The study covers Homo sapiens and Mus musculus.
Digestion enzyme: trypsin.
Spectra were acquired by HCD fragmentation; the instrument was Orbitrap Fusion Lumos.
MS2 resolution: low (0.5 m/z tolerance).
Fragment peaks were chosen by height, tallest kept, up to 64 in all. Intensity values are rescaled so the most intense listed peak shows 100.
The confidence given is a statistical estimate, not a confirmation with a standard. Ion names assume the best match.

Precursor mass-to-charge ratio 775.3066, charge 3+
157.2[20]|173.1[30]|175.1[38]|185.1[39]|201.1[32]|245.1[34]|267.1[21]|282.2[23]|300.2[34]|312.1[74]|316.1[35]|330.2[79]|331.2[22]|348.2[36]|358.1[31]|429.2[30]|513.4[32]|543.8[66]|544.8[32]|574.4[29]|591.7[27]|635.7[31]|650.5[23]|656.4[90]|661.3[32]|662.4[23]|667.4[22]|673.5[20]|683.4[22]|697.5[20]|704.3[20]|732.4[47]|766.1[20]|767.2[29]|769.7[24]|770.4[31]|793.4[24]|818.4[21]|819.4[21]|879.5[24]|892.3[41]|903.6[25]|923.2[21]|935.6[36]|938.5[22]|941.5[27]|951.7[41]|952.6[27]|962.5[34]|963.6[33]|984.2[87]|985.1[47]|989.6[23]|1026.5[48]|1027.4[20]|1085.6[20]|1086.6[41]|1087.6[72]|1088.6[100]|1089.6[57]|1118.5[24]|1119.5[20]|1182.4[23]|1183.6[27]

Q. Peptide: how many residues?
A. Length: 19 residues.

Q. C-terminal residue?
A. Arginine, R.

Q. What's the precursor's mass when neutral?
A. M = (m/z − 1.00728) × 3 = 2322.898 Da.

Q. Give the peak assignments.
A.
| m/z | ion |
|---|---|
| 157.2 | y1-H2O |
| 175.1 | y1 |
| 330.2 | a2 |
| 358.1 | b2 |
| 574.4 | y4 |
| 661.3 | y5 |
| 732.4 | y6 |
| 879.5 | y7 |
| 892.3 | y15++ |
| 935.6 | y16++ |
| 984.2 | y17++ |
| 1026.5 | y8 |
| 1027.4 | y8 iso1 |
| 1182.4 | y10 |

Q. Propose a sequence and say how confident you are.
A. EC(+125.05)PSDEC(+125.05)GAGVFM(+15.99)ASHFDR [secure]

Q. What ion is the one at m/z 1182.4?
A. The signal at m/z 1182.4 is annotated y10: the last 10 residues (GVFMASHFDR), charge 1+.

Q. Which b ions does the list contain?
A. b2.